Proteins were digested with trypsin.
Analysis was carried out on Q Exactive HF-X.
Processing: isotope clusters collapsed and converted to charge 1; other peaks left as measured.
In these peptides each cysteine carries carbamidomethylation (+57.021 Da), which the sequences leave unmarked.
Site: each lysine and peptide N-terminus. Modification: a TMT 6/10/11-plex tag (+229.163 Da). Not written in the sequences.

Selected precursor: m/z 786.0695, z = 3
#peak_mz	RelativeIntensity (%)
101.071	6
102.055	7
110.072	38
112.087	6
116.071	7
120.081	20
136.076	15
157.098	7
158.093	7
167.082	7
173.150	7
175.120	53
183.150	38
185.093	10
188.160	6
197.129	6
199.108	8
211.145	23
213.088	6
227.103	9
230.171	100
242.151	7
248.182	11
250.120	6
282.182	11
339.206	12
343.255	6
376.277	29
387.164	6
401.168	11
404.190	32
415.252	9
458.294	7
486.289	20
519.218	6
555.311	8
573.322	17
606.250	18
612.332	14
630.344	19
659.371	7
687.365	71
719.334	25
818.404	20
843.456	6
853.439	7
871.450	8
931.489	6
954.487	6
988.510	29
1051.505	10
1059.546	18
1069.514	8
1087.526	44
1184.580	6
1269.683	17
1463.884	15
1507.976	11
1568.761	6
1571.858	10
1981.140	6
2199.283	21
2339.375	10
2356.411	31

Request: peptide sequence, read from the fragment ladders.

The precursor ion at m/z 786.0695 carries charge 3+, so its neutral mass is 2355.187 Da.

Stepping through the y ions from the C-terminus, beginning from water plus a proton (19.018):
y1 175.120: +156.102 = R
y3 404.190: +229.070 = a gap that could be D + N
y4 519.218: +115.028 = D
y5 606.250: +87.032 = S
y6 719.334: +113.084 = L/I
y7 818.404: +99.070 = V
y8 931.489: +113.085 = L/I
y9 988.510: +57.021 = G
y10 1059.546: +71.036 = A
y12 1269.683: +210.137 = a gap that could be L/I + P
Taking the last y ion from MH+ leaves 1086.51 = an open gap

From a start of one proton (1.007), the b ions read from the N-terminal end:
b(n) 415.252: +414.245 = a gap that could be A + N, or G + Q, after taking off the terminal +229.16
b(n) 486.289: +71.037 = A
b(n) 573.322: +87.033 = S
b(n) 630.344: +57.022 = G
b(n) 687.365: +57.021 = G
b(n) 871.450: +184.085 = a gap that could be P + S
b(n) 1087.526: +216.076 = a gap that could be D + T, or E + S
b(n) 1184.580: +97.054 = P

Given the precursor mass, the b ion at 1184.580 and the y ion at 1059.546 break bonds that are 113.08 apart: L/I

Result: <gap 414.245>ASGG<gap 184.085><gap 216.076>PLAGLVLSD<gap 229.070>R, incomplete where a mass is shown. Read L as L or I.

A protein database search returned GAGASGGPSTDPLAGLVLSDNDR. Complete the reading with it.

The gap of 414.245 is (tmt)-GAG, calculated 414.243.
The gap of 184.085 is PS, calculated 184.085.
The gap of 216.076 is TD, calculated 216.075.
The gap of 229.070 is ND, calculated 229.070.
Whole peptide: calculated 2355.187 Da, measured 2355.187.

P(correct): 99%
Identified fragments:
112.09	Imm-R-17
157.10	internal PS-28
158.09	y1-17
167.08	internal PS-18
175.12	y1
183.15	internal PL-28
185.09	internal PS
211.15	internal PL
213.09	internal DP
230.17	whole tag
242.15	internal LAG
282.18	internal PLA
339.21	internal PLAG
387.16	y3-17
401.17	internal PSTD
404.19	y3
415.25	b3
458.29	a4
486.29	b4
519.22	y4
555.31	b5-18
573.32	b5
606.25	y5
612.33	b6-18
630.34	b6
659.37	a7
687.37	b7
719.33	y6
818.40	y7
843.46	a9
853.44	b9-18
871.45	b9
931.49	y8
954.49	b10-18
988.51	y9
1059.55	y10
1069.51	b11-18
1087.53	b11
1184.58	b12
1269.68	y12